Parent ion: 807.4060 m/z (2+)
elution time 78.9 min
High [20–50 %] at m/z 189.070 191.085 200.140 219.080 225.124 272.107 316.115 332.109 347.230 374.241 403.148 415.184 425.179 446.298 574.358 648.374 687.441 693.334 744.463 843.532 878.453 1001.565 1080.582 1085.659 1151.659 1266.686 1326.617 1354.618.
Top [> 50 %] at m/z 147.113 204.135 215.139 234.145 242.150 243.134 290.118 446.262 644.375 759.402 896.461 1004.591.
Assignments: y1 147.113; y9 1004.591; y10 1151.659; y11 1266.686; a12 1326.617; y6 648.374; b12 1354.618; a2 191.085; b2 219.080
Best candidate: MSEDFSIRPYGALK
Conf.: 99%
Alternatives: none found
Mods: none
Formula: C72H112N18O22S
Calculated mass: 1612.7919 Da
Precursor error: +3.4 ppm
Explained intensity: 20%
Bonds covered: 7 of 13
Precursor neutral mass: 1612.797 Da

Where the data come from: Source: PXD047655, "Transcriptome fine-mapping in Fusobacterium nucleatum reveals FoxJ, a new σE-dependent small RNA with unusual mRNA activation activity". Material from Fusobacterium nucleatum subsp. nucleatum ATCC 23726 was analysed. Conditions of this sample: strain: ATCC 23726; material: cells; genome: NZ_CP028109.1. The proteins had been digested by trypsin. Instrument and fragmentation method: Orbitrap Fusion, HCD.